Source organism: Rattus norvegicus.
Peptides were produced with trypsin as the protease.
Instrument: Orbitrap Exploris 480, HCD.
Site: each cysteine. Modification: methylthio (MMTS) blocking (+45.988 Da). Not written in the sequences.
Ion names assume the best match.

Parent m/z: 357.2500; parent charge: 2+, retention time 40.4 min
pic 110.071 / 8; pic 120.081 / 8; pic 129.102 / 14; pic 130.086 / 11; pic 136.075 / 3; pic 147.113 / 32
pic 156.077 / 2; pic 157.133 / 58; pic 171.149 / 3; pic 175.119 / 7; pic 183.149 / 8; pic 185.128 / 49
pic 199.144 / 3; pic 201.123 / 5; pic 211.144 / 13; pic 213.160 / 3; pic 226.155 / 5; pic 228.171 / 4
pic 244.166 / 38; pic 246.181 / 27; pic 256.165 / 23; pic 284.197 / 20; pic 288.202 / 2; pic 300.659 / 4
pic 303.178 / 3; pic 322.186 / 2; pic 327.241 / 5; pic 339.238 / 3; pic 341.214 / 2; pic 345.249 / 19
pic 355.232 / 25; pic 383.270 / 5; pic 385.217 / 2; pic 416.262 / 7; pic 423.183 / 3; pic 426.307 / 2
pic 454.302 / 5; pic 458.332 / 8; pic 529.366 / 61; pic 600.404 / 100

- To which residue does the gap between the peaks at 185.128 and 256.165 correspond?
  The separation is 71.037, consistent with alanine (A) at residue mass 71.037.

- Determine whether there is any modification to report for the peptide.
  No reportable modification.

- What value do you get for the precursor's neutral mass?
  Neutral mass = 2 × (m/z − 1.00728) = 712.485 Da.

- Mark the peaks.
  147.113  y1 +K
246.181  y2 +V
345.249  y3 +V
458.332  y4 +I
529.366  y5 +A
600.404  y6 +A
185.128  b2 +IA
256.165  b3 +A
129.102  y1-18
130.086  y1-17
327.241  y3-18
157.133  a2
228.171  a3
171.149  internal VV-28
199.144  internal VV
213.160  internal IV
284.197  internal AIV
355.232  internal AAIV

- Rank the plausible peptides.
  {"IAAIVVK": 0.99}